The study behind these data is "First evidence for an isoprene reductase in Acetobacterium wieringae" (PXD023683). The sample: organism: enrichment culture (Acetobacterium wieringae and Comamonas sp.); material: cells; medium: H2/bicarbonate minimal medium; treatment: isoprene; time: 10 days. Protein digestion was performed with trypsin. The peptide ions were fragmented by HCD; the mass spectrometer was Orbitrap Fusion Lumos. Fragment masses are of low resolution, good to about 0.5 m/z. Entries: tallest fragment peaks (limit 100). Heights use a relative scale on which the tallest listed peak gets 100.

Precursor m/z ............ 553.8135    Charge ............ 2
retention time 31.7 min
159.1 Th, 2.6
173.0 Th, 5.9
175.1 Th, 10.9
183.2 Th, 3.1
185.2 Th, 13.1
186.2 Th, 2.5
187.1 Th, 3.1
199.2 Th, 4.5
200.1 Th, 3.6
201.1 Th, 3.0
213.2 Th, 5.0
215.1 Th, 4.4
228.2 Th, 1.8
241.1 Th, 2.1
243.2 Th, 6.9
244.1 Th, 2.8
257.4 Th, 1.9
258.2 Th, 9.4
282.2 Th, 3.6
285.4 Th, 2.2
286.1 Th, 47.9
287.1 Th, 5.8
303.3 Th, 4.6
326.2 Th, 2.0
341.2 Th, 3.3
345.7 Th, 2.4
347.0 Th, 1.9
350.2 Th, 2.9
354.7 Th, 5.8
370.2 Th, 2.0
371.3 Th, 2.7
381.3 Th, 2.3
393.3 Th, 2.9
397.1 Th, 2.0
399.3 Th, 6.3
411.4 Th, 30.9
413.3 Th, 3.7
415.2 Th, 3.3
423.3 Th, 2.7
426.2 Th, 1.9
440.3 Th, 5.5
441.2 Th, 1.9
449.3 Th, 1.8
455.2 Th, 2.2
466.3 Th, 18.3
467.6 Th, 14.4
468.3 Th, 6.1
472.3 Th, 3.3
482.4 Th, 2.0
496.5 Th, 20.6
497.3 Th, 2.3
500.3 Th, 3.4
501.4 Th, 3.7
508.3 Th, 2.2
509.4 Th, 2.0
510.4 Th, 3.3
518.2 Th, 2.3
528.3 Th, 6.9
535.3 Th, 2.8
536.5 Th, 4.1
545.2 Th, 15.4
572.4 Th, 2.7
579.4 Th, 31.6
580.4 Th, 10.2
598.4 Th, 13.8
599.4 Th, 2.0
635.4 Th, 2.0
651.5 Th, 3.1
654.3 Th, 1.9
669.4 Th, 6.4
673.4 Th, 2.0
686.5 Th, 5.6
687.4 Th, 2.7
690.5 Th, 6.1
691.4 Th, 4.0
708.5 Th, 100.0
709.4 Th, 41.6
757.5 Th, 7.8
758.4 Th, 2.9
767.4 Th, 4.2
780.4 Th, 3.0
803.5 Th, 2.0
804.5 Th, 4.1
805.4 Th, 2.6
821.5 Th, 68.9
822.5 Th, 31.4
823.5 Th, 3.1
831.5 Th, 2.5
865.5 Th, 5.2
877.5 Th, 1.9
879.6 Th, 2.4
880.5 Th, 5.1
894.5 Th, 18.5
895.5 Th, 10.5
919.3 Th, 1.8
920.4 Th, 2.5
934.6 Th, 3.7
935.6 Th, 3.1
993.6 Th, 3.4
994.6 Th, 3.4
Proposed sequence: DGLIEIYKR
Probability: 0.99
Elemental formula: C50H83N13O15
Matched intensity: 61%
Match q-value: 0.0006
Measured neutral mass: 1105.612 Da
Stretches of unproven order: none
What each peak is: [(175.1, "y1"), (303.3, "y2"), (466.3, "y3"), (579.4, "y4"), (708.5, "y5"), (821.5, "y6"), (411.4, "y6²⁺"), (934.6, "y7"), (496.5, "y8²⁺"), (173.0, "b2"), (286.1, "b3"), (399.3, "b4"), (528.3, "b5"), (449.3, "y3-NH3"), (690.5, "y5-H2O"), (803.5, "y6-H2O"), (381.3, "b4-H2O"), (510.4, "b5-H2O"), (258.2, "a3"), (545.2, "parent-H2O²⁺"), (580.4, "y4 13C"), (709.4, "y5 13C"), (822.5, "y6 13C")]